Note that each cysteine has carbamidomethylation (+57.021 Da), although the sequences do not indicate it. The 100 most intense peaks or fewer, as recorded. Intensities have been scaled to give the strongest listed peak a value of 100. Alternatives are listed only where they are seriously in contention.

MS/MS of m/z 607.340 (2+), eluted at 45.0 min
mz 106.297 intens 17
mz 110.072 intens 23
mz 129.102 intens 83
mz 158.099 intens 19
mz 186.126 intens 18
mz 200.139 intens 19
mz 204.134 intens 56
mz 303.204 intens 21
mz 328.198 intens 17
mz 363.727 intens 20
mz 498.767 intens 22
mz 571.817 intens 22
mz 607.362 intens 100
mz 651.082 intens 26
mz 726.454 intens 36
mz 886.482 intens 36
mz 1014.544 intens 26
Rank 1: AKQCPNVLVGK, 0.99
Mods: only the fixed ones; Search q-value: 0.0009; Order not fixed by the main ion series: P5-L8, G10-K11
Peaks accounted for:
| m/z | ion |
|---|---|
| 129.102 | y1-18 |
| 200.139 | b2 |
| 204.134 | y2 |
| 303.204 | y3 |
| 328.198 | b3 |
| 363.727 | y7^2 |
| 571.817 | y10^2 |
| 726.454 | y7 |
| 886.482 | y8 |
| 1014.544 | y9 |

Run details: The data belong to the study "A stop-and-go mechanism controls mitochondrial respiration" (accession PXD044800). Species: Saccharomyces cerevisiae. Sample details: material: mitochondria. The protease here was trypsin. Measurements were performed with Orbitrap Exploris 480 as the instrument.